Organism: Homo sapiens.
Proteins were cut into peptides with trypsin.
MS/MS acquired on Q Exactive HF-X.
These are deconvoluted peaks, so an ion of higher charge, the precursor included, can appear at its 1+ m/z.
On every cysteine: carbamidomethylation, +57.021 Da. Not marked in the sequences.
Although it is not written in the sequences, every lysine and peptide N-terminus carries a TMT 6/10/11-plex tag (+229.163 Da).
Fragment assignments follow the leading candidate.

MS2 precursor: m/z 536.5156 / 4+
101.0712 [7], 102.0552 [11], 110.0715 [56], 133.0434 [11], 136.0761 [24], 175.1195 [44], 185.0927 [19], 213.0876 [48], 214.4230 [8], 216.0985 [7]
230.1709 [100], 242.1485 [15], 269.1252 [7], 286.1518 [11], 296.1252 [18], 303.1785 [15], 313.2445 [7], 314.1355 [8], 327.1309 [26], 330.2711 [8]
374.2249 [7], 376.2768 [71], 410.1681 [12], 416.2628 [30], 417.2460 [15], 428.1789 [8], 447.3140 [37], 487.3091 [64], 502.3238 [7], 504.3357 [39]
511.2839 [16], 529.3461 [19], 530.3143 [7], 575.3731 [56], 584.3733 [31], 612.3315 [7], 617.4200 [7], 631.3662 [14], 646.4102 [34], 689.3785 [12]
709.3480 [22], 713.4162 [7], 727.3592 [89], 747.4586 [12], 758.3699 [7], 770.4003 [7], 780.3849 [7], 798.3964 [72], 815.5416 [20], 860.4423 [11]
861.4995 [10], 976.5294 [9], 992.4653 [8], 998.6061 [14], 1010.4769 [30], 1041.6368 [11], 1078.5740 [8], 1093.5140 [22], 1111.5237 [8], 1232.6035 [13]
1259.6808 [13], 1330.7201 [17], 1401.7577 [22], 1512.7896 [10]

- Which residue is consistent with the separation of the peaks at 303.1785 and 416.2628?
  Spacing 113.0843 -> leucine or isoleucine (L/I), residue mass 113.0841.

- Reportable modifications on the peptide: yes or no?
  No reportable modification.

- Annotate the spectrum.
  imm. Q = 101.0712 | imm. H = 110.0715 | imm. C(cam) = 133.0434 | y1 = 175.1195 | tag ion = 230.1709 | y2-NH3 = 286.1518 | int(PDT-H2O) = 296.1252 | y2 = 303.1785 | int(PDT) = 314.1355 | b2 = 374.2249 | y3 = 416.2628 | b3 = 511.2839 | y4 = 529.3461 | b4 = 612.3315 | y5 = 689.3785 | b5-H2O = 709.3480 | b5 = 727.3592 | a6 = 770.4003 | b6-H2O = 780.3849 | b6 = 798.3964 | y7 = 860.4423 | b8-H2O = 992.4653 | b8 = 1010.4769 | b9-H2O = 1093.5140 | b9 = 1111.5237

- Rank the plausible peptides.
  GSHTDAPDTATGNCLLQR
Estimated probability: 0.99

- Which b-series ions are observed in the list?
  b2, b3, b4, b5, b6, b8 and b9.

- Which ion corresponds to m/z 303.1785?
  Ion: y2. m/z: 303.1785. Corresponds to the last 2 residues (QR), charge 1+.

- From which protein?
  Rabankyrin-5 (ANKFY1, Q9P2R3), residues 447 to 464.

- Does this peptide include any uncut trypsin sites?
  No site was missed.